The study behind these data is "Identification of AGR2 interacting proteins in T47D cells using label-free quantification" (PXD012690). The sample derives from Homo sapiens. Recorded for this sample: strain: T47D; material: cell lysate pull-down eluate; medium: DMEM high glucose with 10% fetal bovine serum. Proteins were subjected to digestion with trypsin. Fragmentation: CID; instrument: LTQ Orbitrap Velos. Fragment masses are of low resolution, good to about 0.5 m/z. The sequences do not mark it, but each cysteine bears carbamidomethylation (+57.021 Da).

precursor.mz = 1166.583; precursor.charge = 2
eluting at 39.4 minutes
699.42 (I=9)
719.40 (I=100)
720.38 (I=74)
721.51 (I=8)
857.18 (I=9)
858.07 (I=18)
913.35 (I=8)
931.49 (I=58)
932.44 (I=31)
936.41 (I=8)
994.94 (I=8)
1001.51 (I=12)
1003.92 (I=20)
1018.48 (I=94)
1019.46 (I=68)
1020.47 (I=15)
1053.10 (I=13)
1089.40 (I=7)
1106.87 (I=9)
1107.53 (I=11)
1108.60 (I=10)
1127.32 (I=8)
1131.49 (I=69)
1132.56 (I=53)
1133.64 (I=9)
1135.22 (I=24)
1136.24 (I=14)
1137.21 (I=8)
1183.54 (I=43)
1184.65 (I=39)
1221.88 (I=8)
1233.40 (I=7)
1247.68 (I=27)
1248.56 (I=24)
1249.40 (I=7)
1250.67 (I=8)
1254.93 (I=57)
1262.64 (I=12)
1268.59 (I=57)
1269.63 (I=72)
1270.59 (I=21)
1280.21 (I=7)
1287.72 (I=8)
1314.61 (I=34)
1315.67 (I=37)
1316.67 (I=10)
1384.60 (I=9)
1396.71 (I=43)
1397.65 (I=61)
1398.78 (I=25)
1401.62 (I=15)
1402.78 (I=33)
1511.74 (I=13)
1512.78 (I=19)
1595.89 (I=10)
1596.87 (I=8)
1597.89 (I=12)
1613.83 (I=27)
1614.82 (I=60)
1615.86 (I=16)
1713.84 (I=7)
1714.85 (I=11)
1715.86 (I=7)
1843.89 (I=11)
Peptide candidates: {"NLVYETTDKHLSPDGQYVPR": "99%"}
PTMs: none
Elemental formula: C103H158N28O34
Monoisotopic mass: 2331.1495 Da
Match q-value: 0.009
Protein: Anterior gradient protein 2 homolog (AGR2, O95994)
Location: 108-127
Order not shown by the fragments: N1-L2, V3-E5, P13-D14, G15-R20
Assignments: 719.40 is y6, 913.35 is y8-18, 931.49 is y8, 932.44 is y8 iso1, 936.41 is b8, 1001.51 is y9-17, 1018.48 is y9, 1019.46 is y9 iso1, 1053.10 is y18^2, 1131.49 is y10, 1132.56 is y10 iso1, 1183.54 is b10-18, 1184.65 is b10-18 iso1, 1250.67 is y11-18, 1268.59 is y11, 1314.61 is b11, 1384.60 is b12-17, 1396.71 is y12, 1401.62 is b12, 1511.74 is y13, 1613.83 is b14, 1713.84 is y15